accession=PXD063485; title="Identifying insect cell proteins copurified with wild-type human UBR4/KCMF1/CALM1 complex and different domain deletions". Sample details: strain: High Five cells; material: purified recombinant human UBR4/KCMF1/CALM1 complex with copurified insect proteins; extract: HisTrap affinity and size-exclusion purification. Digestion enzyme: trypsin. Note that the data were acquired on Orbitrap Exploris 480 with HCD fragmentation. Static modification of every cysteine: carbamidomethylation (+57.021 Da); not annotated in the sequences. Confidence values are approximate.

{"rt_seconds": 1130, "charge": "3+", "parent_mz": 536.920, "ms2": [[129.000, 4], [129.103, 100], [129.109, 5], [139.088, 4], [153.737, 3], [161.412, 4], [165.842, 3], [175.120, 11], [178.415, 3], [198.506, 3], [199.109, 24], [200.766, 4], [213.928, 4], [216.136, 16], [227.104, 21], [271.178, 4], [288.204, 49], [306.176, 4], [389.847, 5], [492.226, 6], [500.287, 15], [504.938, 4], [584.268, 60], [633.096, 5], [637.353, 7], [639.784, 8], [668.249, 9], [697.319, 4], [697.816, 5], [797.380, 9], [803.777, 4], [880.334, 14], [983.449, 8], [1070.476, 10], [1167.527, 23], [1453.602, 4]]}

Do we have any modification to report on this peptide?
No modifications to list.

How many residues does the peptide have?
14 residues.

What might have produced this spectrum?
SKPEPSGECHPDLR
Match probability: 99%
Runners-up: n/a

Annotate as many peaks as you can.
mz,ion
175.120,y1
288.204,y2
500.287,y4
637.353,y5
797.380,y6
983.449,y8
492.226,y8²⁺
1070.476,y9
1167.527,y10
584.268,y10²⁺
697.319,y12²⁺
216.136,b2
271.178,y2-NH3
639.784,y11-H2O²⁺
199.109,b2-NH3
227.104,PE internal
668.249,PSGECH internal
697.816,y12²⁺ isotope

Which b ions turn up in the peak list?
b2.